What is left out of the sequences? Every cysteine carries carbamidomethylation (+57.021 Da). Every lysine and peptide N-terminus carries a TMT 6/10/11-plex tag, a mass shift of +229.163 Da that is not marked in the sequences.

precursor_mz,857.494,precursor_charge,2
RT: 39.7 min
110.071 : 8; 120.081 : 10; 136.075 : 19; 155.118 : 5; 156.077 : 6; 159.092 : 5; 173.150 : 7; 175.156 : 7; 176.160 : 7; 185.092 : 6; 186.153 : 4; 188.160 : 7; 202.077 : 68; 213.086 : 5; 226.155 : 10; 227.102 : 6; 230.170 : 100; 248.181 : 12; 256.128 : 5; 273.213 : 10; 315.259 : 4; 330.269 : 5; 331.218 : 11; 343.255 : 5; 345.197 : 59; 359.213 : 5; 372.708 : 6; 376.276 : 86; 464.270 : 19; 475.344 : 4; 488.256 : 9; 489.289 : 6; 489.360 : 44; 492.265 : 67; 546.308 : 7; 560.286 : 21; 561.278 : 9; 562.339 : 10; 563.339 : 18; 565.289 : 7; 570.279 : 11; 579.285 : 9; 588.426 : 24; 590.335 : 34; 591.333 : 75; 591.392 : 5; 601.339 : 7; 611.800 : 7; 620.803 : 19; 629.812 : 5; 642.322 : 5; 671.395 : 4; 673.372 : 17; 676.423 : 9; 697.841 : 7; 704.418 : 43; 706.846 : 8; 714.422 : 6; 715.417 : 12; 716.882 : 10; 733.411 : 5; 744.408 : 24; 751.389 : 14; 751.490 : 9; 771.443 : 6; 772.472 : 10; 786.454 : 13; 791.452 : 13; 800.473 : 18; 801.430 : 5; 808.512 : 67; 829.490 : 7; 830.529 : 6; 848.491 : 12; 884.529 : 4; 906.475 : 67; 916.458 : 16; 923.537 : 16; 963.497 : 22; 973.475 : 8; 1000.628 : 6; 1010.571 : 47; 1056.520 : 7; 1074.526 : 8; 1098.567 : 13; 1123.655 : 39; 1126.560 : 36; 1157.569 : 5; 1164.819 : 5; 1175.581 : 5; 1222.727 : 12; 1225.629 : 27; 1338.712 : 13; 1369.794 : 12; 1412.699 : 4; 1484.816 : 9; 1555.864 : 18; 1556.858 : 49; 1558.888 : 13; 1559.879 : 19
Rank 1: DFVLSDGYVLK
Confidence in the match: confident
Mods: only the fixed ones | Intensity explained: 57% | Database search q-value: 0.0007 | Observed mass: 1712.973 Da
Identified fragments: 230.17 -> tag ion, 376.28 -> y1, 591.33 -> b3, 492.27 -> b2, 906.48 -> b6, 808.51 -> y5, 345.20 -> b1, 1010.57 -> y7, 489.36 -> y2, 704.42 -> b4, 1123.66 -> y8, 1126.56 -> b8, 1225.63 -> b9, 588.43 -> y3, 963.50 -> b7, 464.27 -> a2, 136.08 -> imm. Y, 563.34 -> a3, 923.54 -> y6, 1098.57 -> a8, 1338.71 -> b10, 791.45 -> b5, 848.49 -> parent-H2O++, 1369.79 -> y10, 1222.73 -> y9, 120.08 -> imm. F, 751.49 -> y4, 676.42 -> a4

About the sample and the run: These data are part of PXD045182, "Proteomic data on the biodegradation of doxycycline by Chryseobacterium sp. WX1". Material from Chryseobacterium sp. P567 was analysed. Sample conditions: strain: WX1; material: cells; time: 24 h; medium: doxycycline degradation medium. Peptides were produced with trypsin as the protease. Acquisition: HCD on Orbitrap Exploris 480.